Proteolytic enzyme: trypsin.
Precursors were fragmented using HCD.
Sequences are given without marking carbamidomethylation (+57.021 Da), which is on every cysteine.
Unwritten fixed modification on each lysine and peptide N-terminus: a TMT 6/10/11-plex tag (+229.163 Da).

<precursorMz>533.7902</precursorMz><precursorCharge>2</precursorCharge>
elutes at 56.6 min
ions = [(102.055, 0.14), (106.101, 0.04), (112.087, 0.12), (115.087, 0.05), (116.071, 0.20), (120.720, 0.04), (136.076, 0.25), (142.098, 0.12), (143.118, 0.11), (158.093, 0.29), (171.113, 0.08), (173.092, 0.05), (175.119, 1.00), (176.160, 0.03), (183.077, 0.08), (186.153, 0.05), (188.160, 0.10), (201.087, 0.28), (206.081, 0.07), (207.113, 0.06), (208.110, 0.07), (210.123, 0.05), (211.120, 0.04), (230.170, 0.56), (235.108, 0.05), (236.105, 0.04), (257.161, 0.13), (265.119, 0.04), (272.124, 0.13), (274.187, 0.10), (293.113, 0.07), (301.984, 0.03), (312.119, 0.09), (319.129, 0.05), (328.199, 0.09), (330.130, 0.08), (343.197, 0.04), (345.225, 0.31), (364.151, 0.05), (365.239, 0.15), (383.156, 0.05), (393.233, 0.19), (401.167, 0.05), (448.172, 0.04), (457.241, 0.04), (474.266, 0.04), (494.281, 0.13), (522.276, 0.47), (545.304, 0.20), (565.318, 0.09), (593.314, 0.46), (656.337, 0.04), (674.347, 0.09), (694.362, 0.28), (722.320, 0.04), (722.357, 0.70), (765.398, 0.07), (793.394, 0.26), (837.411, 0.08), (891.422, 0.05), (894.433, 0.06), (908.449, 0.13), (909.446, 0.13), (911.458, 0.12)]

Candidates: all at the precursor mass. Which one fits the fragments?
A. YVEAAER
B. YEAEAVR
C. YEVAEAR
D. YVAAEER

B = YEAEAVR. b and y ions matched: 3 for A, 11 for B, 5 for C and 3 for D.

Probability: 0.99
Assigned peaks: y1 (175.119) | y2 (274.187) | y3 (345.225) | y4 (474.266) | y5 (545.304) | y6 (674.347) | b1 (393.233) | b2 (522.276) | b3 (593.314) | b4 (722.357) | b5 (793.394) | y1-NH3 (158.093) | y2-NH3 (257.161) | y3-NH3 (328.199) | y4-NH3 (457.241) | y6-H2O (656.337) | a1 (365.239) | a2 (494.281) | a3 (565.318) | a4 (694.362) | a5 (765.398) | AV-CO internal (143.118) | AV internal (171.113) | EA-CO internal (173.092) | EA-H2O internal (183.077) | EA internal (201.087) | AEA internal (272.124) | EAE-H2O internal (312.119) | EAE internal (330.130) | EAEA internal (401.167) | immonium E (102.055) | immonium R-NH3 (112.087) | immonium Y (136.076) | intact tag (230.170)